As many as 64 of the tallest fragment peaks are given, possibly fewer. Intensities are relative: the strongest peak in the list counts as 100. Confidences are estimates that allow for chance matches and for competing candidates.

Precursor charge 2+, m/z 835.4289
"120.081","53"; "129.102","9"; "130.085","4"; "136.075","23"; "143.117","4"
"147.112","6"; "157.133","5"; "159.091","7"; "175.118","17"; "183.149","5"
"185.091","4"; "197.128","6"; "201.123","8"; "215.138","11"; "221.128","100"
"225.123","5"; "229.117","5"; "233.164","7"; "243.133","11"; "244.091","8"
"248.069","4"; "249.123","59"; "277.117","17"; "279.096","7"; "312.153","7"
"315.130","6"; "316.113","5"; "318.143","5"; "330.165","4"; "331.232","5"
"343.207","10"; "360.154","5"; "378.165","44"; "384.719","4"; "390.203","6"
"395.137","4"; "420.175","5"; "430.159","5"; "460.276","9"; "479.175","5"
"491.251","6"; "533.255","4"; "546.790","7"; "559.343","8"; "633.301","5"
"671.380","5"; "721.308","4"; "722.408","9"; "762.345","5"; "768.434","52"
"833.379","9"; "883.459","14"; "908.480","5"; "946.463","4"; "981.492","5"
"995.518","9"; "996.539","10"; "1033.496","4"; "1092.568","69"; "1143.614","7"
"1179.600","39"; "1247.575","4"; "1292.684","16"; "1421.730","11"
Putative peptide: TFELSPSWYVEALK, very strong
Error: +2.0 ppm | Intensity explained: 71% | Cleavages seen: 11 of 13
Peaks accounted for:
| m/z | ion |
|---|---|
| 120.081 | imm F |
| 129.102 | y1-18 |
| 130.085 | y1-17 |
| 136.075 | imm Y |
| 147.112 | y1 |
| 159.091 | imm W |
| 185.091 | SP internal |
| 201.123 | LS internal |
| 215.138 | EL-28 internal |
| 221.128 | a2 |
| 225.123 | EL-18 internal |
| 229.117 | VE internal |
| 243.133 | EL internal |
| 249.123 | b2 |
| 277.117 | FE internal |
| 312.153 | ELS-18 internal |
| 330.165 | ELS internal |
| 331.232 | y3 |
| 360.154 | b3-18 |
| 378.165 | b3 |
| 390.203 | FEL internal |
| 460.276 | y4 |
| 491.251 | b4 |
| 546.790 | y9^2+ |
| 559.343 | y5 |
| 633.301 | PSWYV internal |
| 722.408 | y6 |
| 762.345 | PSWYVE internal |
| 908.480 | y7 |
| 995.518 | y8 |
| 1092.568 | y9 |
| 1179.600 | y10 |
| 1292.684 | y11 |
| 1421.730 | y12 |

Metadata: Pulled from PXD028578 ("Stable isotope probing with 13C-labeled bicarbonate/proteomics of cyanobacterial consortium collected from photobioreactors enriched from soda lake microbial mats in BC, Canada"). Sampled organism(s): Phormidium sp. OSCR. Sample conditions: material: cell pellet; treatment: 13C-bicarbonate (2% 13C); setting: stirred photobioreactor, 16:8 h light:dark. Protein cleavage by trypsin. The peptide ions were fragmented by HCD; the mass spectrometer was Q Exactive.